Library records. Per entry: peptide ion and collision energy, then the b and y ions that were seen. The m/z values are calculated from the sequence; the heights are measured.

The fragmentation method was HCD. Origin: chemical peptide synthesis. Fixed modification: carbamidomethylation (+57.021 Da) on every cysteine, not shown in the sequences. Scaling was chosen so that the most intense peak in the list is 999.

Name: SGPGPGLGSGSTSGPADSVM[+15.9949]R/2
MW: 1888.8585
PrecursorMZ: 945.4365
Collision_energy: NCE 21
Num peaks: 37
175.119 32 y1
242.114 10 b3
299.135 28 b4
322.154 31 y2
396.188 6 b5
421.223 16 y3
453.209 24 b6
508.255 136 y4
566.293 153 b7
623.315 48 b8
694.319 8 y6
710.347 39 b9
767.368 13 b10
791.372 57 y7
796.373 302 y17(2+)
824.883 7 y18(2+)
848.393 89 y8
854.400 25 b11
873.410 999 y19(2+)
901.921 51 y20(2+)
935.425 79 y9
955.448 29 b12
1036.473 47 y10
1042.480 46 b13
1099.501 32 b14
1123.505 27 y11
1180.526 65 y12
1267.558 67 y13
1267.591 67 b16
1324.580 211 y14
1382.618 81 b17
1437.664 31 y15
1494.685 12 y16
1568.719 12 b19
1591.738 26 y17
1648.760 24 y18
1715.754 17 b20

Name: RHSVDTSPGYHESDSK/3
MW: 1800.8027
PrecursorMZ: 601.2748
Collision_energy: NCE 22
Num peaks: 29
147.113 17 y1
234.145 545 y2
294.167 6 b2
298.151 12 b5(2+)
348.675 20 b6(2+)
351.656 22 y6(2+)
392.191 61 b7(2+)
433.188 10 y7(2+)
436.204 16 y4
469.228 22 b9(2+)
510.225 270 y9(2+)
550.760 30 b10(2+)
553.741 27 y10(2+)
565.246 29 y5
604.265 156 y11(2+)
619.289 42 b11(2+)
683.810 30 b12(2+)
696.342 14 b6
702.305 45 y6
727.326 8 b13(2+)
783.374 128 b7
784.840 999 b14(2+)
823.358 18 y15(2+)
828.356 32 b15(2+)
865.369 10 y7
922.390 26 y8
937.449 12 b9
1019.443 70 y9
1100.512 20 b10

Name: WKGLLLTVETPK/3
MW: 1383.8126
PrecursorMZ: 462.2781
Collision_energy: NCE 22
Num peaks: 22
147.113 13 y1
173.110 4 y3(2+)
244.166 96 y2
287.166 117 y5(2+)
299.689 65 b5(2+)
315.182 33 b2
337.690 306 y6(2+)
345.213 80 y3
356.231 114 b6(2+)
394.232 105 y7(2+)
406.755 86 b7(2+)
474.256 476 y4
485.287 56 b4
520.811 10 b9(2+)
573.324 561 y5
598.371 569 b5
599.874 17 y11(2+)
674.372 999 y6
711.455 219 b6
787.456 103 y7
812.503 91 b7
911.571 4 b8

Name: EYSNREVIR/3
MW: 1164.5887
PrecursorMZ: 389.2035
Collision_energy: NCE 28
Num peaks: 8
175.119 117 y1
288.203 114 y2
336.711 134 y5(2+)
387.271 69 y3
393.733 261 y6(2+)
437.249 999 y7(2+)
516.314 28 y4
518.780 92 y8(2+)

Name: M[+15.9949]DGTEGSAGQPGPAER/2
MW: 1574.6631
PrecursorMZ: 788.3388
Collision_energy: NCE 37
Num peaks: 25
175.119 140 y1
263.070 233 b2
304.162 28 y2
320.091 90 b3
375.199 11 y3
406.206 22 y8(2+)
421.139 52 b4
472.251 100 y4
529.273 81 y5
550.181 18 b5
607.203 5 b6
626.326 999 y6
694.235 7 b7
754.384 47 y7
765.272 5 b8
811.406 281 y8
822.293 6 b9
882.443 182 y9
950.352 3 b10
969.475 125 y10
1026.496 389 y11
1155.539 172 y12
1256.587 49 y13
1313.608 60 y14
1428.635 23 y15

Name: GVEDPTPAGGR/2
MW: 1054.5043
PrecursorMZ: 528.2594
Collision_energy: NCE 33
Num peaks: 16
157.097 340 b2
175.119 52 y1
229.130 73 y5(2+)
286.140 80 b3
289.162 36 y3
328.180 218 y7(2+)
360.199 25 y4
385.693 46 y8(2+)
401.167 87 b4
450.215 25 y9(2+)
457.252 465 y5
558.299 104 y6
599.267 31 b6
655.352 999 y7
770.379 218 y8
899.422 169 y9

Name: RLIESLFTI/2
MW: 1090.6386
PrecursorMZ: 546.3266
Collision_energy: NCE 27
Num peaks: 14
132.102 203 y1
233.150 625 y2
270.192 5 b2
300.179 7 b5(2+)
356.721 24 b6(2+)
380.218 37 y3
383.277 25 b3
430.255 33 b7(2+)
480.779 219 b8(2+)
512.319 49 b4
599.351 128 b5
712.435 751 b6
859.504 999 b7
960.551 301 b8

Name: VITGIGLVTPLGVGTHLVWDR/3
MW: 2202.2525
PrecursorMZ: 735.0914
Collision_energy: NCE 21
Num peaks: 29
175.119 15 y1
213.160 264 b2
290.146 5 y2
314.207 99 b3
371.229 216 b4
476.225 13 y3
484.313 271 b5
492.257 12 y8(2+)
541.334 114 b6
570.301 7 y10(2+)
575.294 12 y4
626.844 4 y11(2+)
654.419 99 b7
675.370 175 y12(2+)
688.378 8 y5
725.894 399 y13(2+)
753.487 71 b8
775.428 420 y14(2+)
825.437 5 y6
831.970 175 y15(2+)
854.535 21 b9
860.481 999 y16(2+)
917.023 96 y17(2+)
945.533 185 y18(2+)
983.506 19 y8
996.057 491 y19(2+)
1052.599 9 y20(2+)
1349.732 17 y12
1450.780 6 y13

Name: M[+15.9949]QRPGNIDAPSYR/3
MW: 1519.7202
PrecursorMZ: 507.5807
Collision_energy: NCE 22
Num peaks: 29
175.119 20 y1
261.637 461 y4(2+)
276.101 50 b2
293.642 8 b5(2+)
297.156 137 y5(2+)
338.182 10 y2
350.663 345 b6(2+)
354.669 29 y6(2+)
407.205 409 b7(2+)
411.211 61 y7(2+)
425.214 67 y3
432.202 105 b3
464.719 827 b8(2+)
468.233 47 y8(2+)
500.237 569 b9(2+)
522.267 999 y4
545.270 96 y10(2+)
548.764 5 b10(2+)
586.277 29 b5
593.304 457 y5
623.320 167 y11(2+)
687.350 68 y12(2+)
700.320 338 b6
708.331 766 y6
813.404 71 b7
821.415 39 y7
928.431 70 b8
935.458 7 y8
999.468 99 b9

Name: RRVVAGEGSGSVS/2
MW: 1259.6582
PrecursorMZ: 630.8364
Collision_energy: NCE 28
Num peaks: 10
205.118 61 y2
313.210 39 b2
384.727 374 b7(2+)
412.278 40 b3
456.754 36 b9(2+)
485.265 78 b10(2+)
493.225 59 y6
528.781 323 b11(2+)
578.315 999 b12(2+)
768.448 79 b7

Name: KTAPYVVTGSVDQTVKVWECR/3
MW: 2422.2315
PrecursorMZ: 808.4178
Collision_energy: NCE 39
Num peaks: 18
175.119 999 y1
230.150 78 b2
301.187 125 b3
335.150 545 y2
459.258 169 b9(2+)
464.192 101 y3
650.271 628 y4
660.372 149 b6
710.356 66 y11(2+)
749.340 555 y5
759.440 124 b7
782.383 79 y13(2+)
832.907 96 y14(2+)
877.435 514 y6
976.503 260 y7
1077.551 267 y8
1205.609 176 y9
1320.636 142 y10